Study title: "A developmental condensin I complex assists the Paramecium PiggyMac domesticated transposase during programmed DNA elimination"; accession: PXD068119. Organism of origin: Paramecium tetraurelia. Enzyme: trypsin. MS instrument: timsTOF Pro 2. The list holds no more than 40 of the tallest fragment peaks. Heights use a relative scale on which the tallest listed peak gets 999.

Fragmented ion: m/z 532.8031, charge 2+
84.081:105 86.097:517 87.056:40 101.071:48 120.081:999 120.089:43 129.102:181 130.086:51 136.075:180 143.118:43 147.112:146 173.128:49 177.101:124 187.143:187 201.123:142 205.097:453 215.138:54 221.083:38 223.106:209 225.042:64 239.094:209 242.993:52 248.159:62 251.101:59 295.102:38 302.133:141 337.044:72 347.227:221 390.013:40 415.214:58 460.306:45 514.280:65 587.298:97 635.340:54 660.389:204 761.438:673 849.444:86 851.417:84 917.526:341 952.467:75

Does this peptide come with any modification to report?
No, there is none to report.

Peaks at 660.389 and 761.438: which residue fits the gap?
The two peaks differ by 101.049; this matches threonine (T), residue mass 101.048.

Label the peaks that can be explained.
  84.081 imm(K-NH3)
  86.097 imm(L/I)
  120.081 imm(F)
  129.102 y1-H2O
  130.086 y1-NH3
  147.112 y1
  173.128 internal VT-CO
  177.101 a2
  201.123 internal VT
  205.097 b2
  248.159 y2
  302.133 internal TEA
  347.227 y3
  415.214 internal TEAI
  660.389 y6
  761.438 y7
  917.526 y9

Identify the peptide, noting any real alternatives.
- FGVTEAIVTK (0.99)

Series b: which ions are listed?
b2.

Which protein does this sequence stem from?
Phosphagen kinase C-terminal domain-containing protein (GSPATT00035881001, A0C7I4), residues 357 to 366; it is shared, with other genes numbering 2.

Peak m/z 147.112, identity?
m/z 147.112 is identified as y1, representing the last residue (K), charge 1+.